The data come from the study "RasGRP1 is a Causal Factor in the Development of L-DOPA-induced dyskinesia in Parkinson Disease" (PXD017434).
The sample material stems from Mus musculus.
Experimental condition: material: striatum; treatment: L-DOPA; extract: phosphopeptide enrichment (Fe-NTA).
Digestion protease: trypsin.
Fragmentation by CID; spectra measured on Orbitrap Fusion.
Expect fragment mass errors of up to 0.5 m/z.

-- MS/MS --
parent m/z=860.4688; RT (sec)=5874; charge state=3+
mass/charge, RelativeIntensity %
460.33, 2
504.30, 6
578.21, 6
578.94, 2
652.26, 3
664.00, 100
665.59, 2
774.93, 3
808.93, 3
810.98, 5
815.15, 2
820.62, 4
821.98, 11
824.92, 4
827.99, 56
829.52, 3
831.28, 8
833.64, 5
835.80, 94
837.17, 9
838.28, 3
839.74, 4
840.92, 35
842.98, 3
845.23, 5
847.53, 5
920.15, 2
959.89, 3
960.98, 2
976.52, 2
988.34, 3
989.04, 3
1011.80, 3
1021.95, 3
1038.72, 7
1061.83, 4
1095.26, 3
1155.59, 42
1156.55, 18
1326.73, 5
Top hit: (tmt)-ETPSIEK(tmt)T(ph)PPAVATDQK(tmt)
Conf.: 0.75
Next best: (tmt)-ETPS(ph)IEK(tmt)TPPAVATDQK(tmt) - 0.10
Localization is not certain.
Protein match: Protein piccolo (Pclo, Q9QYX7)
Organism: Mus musculus
Matched peaks, taking the likeliest candidate:
ion	m/z
b2	460.33
y2	504.30
b8-H3PO4^2	664.00
prec-H3PO4^3	827.99
y11^2	847.53
b15^2	1038.72
y9	1155.59
y9 isotope	1156.55
b8-H3PO4	1326.73